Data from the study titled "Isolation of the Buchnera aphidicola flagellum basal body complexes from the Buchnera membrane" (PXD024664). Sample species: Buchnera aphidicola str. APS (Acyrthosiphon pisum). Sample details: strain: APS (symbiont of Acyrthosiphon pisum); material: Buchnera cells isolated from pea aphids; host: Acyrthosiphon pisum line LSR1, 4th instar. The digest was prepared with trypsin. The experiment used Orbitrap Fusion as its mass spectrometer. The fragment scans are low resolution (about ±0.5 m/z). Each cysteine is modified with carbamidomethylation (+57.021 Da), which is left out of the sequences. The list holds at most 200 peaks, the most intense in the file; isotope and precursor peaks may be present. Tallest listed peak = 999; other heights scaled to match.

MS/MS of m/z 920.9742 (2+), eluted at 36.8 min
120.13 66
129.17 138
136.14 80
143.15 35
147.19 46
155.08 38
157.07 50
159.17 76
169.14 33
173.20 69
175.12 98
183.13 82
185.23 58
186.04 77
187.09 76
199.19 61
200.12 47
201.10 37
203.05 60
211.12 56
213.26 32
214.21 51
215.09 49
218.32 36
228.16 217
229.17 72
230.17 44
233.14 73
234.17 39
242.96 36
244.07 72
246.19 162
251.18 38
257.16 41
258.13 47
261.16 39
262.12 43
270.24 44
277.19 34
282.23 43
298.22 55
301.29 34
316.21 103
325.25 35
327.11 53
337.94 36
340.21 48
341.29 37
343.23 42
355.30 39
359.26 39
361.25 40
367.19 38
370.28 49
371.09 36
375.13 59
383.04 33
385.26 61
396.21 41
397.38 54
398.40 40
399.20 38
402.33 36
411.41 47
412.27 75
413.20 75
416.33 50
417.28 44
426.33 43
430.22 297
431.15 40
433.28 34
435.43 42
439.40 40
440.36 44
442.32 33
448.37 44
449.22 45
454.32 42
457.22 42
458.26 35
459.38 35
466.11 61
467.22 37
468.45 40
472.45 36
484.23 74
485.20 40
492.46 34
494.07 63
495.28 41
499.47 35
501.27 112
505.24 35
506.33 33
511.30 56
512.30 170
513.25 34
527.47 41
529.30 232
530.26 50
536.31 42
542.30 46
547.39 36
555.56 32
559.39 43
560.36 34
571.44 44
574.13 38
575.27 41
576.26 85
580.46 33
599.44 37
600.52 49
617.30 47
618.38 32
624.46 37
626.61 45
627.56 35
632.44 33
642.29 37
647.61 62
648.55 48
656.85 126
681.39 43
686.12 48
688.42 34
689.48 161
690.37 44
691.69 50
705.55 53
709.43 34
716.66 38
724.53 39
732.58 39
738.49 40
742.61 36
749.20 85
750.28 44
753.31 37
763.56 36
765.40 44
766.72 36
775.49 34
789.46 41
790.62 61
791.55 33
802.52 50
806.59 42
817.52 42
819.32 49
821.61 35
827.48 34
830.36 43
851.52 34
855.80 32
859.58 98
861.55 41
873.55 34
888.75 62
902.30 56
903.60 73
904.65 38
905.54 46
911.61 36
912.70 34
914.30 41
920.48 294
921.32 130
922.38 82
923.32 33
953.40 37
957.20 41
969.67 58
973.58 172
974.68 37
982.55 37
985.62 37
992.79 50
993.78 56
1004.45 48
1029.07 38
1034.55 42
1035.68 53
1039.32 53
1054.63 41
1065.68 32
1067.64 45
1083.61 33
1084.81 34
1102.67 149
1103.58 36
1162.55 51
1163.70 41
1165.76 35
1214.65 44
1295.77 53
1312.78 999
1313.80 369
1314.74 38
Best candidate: SDLNVPIENGIIQSDAR
ID confidence: high
Runners-up: none
PTMs: none
Molecular formula: C77H129N23O29
Monoisotopic mass: 1839.9327 Da
Mass error: +0.6 ppm
Backbone bonds with an ion: 13 of 16
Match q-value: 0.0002
Protein match: Phosphoglycerate kinase (pgk, P57525)
Position in protein: 20-36
Residues the ladder does not order: S1-D2, P6-I7, A16-R17
Peak labels:
  175.12 a2+ or y1+
  203.05 b2+
  228.16 y2-H2O+
  246.19 y2+
  298.22 b3-H2O+
  316.21 b3+
  361.25 y3+
  412.27 b4-H2O+
  430.22 b4+
  448.37 y4+
  501.27 a5+
  511.30 b5-H2O+
  512.30 b5-NH3+
  513.25 b5-NH3+ isotope
  529.30 b5+
  530.26 b5+ isotope
  576.26 y5+
  656.85 y12++
  689.48 y6+
  690.37 y6+ isotope
  802.52 y7+
  851.52 b8-NH3+
  859.58 y8+
  973.58 y9+
  974.68 y9+ isotope
  982.55 b9+
  1102.67 y10+
  1103.58 y10+ isotope
  1312.78 y12+
  1313.80 y12+ isotope